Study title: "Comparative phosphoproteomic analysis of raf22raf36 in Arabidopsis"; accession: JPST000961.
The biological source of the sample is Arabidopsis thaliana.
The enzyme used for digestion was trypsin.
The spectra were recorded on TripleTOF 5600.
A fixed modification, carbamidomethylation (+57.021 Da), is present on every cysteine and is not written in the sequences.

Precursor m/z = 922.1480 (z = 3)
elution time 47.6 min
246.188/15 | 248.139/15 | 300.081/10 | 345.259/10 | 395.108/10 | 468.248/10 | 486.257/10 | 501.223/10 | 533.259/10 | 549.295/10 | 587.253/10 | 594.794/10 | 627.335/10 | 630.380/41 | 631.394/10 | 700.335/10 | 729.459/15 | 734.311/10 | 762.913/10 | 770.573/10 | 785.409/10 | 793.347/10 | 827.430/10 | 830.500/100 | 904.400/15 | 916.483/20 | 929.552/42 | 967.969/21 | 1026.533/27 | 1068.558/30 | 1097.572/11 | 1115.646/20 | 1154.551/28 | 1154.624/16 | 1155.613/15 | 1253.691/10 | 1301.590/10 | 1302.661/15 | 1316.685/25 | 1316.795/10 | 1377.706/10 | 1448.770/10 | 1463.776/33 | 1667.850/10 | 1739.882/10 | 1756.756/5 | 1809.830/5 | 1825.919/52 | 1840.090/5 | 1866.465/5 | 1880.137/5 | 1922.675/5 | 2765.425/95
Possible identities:
1) AAAIHYGTGAIAGFFSNDAVTVGDLVVK: fairly high
Elemental formula: C126H194N32O38
Theoretical neutral mass: 2763.4232 Da
Matched intensity: 43%
Backbone bonds with an ion: 11 of 27
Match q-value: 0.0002
Observed mass: 2763.422 Da
Residues whose order the peaks leave open: A1-Y6, G7-T8, G9-I11, G13-F14, S16-N17, D18-A19, G23-K28
Annotation: y6 at 630.380, y7 +V at 729.459, y8 +T at 830.500, y9 +V at 929.552, y11 +DA at 1115.646, y13 +SN at 1316.685, y14 +F at 1463.776, y16 +GF at 1667.850, b6 at 627.335, b8 +GT at 785.409, b11 +GAI at 1026.533, b12 +A at 1097.572, b12++ at 549.295, b20++ at 967.969, y26-H2O++ at 1302.661, p-NH3+++ at 916.483